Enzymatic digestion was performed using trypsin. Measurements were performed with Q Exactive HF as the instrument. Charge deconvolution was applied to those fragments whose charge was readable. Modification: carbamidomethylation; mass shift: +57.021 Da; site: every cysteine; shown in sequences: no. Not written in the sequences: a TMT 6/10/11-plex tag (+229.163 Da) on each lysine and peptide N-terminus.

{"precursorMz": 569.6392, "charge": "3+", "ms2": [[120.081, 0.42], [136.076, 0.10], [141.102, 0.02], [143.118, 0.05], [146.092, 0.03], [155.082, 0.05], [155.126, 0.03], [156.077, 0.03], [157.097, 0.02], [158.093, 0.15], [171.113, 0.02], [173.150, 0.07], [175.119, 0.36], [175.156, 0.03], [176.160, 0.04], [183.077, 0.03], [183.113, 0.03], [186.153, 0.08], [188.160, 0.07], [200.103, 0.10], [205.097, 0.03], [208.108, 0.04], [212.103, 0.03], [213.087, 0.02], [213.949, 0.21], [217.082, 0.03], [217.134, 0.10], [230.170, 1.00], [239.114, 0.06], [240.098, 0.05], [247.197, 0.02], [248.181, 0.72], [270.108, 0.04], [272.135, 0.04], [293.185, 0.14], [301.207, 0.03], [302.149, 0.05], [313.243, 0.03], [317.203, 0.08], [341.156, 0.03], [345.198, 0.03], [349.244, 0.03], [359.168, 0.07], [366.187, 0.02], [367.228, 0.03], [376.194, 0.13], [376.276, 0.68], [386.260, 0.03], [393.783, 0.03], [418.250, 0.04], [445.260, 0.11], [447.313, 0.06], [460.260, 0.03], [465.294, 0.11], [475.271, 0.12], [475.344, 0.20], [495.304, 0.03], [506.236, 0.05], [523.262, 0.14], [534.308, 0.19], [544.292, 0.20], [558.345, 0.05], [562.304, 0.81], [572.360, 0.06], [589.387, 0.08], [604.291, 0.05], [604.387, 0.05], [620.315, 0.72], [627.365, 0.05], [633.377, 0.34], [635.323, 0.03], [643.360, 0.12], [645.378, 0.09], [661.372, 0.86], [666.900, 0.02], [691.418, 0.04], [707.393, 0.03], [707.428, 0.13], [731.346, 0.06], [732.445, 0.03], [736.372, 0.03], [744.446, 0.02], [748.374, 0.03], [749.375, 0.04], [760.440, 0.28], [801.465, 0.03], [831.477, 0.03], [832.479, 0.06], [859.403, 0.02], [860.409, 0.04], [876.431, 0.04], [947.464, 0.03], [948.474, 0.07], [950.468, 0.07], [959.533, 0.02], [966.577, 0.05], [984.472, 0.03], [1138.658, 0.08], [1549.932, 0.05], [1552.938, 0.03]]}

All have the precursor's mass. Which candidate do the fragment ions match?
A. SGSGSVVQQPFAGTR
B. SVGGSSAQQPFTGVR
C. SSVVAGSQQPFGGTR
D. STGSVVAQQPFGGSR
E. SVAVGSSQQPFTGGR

Answer: D, STGSVVAQQPFGGSR. The number of matched b and y ions is 2 for A, 2 for B, 2 for C, 15 for D and 2 for E.

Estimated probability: 99%
Annotated peaks:
* 120.08 = immonium F
* 143.12 = VA-CO internal
* 158.09 = y1-NH3+
* 171.11 = VA internal
* 175.12 = y1+
* 200.10 = AQ internal
* 205.10 = FG internal
* 230.17 = cleaved tag
* 302.15 = y3-NH3+
* 317.20 = b1+
* 359.17 = y4-NH3+
* 376.19 = y4+
* 418.25 = b2+
* 475.27 = b3+
* 506.24 = y5-NH3+
* 523.26 = y5+
* 534.31 = a4+
* 544.29 = b4-H2O+
* 562.30 = b4+
* 620.32 = y6+
* 633.38 = a5+
* 643.36 = b5-H2O+
* 661.37 = b5+
* 731.35 = y7-NH3+
* 732.45 = a6+
* 748.37 = y7+
* 760.44 = b6+
* 831.48 = b7+
* 859.40 = y8-NH3+
* 876.43 = y8+
* 947.46 = y9+
* 959.53 = b8+